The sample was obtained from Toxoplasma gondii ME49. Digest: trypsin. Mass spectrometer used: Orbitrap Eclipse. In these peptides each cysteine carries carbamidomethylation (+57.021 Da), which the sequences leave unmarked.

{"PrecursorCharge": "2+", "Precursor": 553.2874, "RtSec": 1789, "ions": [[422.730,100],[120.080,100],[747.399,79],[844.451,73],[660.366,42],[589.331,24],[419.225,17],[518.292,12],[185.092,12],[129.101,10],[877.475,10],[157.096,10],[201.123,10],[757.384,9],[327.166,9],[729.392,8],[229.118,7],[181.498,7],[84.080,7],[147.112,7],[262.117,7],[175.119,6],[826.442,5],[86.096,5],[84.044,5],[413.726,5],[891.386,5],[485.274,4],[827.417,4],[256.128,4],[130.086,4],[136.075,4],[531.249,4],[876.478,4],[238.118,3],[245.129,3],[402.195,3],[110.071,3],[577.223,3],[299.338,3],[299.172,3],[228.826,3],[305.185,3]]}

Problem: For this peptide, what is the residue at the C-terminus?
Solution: Lysine, i.e. K.

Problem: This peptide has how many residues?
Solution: The peptide is 12 residues long.

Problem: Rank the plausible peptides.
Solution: GGFPSAAVNGTK - near certain, 99%

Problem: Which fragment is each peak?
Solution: 84.080 imm(K-NH3), 120.080 imm(F), 129.101 y(1)-H2O, 130.086 y(1)-NH3, 147.112 y(1), 157.096 PS-CO internal, 185.092 PS internal, 238.118 PSA-H2O internal, 245.129 FP internal, 256.128 PSA internal, 262.117 b(3), 305.185 y(3), 327.166 PSAA internal, 402.195 y(4)-NH3, 413.726 y(9)-H2O++, 419.225 y(4), 422.730 y(9)++, 518.292 y(5), 589.331 y(6), 660.366 y(7), 729.392 y(8)-H2O, 747.399 y(8), 826.442 y(9)-H2O, 827.417 y(9)-NH3, 844.451 y(9)

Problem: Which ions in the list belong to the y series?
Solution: y1, y3, y4, y5, y6, y7, y8 and y9.

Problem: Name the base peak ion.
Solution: Identity of m/z 422.730: y(9)++ - the last 9 residues (PSAAVNGTK), charge 2+.

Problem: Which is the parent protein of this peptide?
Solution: Rhoptry neck protein RON8 (RON8, S8F1T4), residues 1280 to 1291.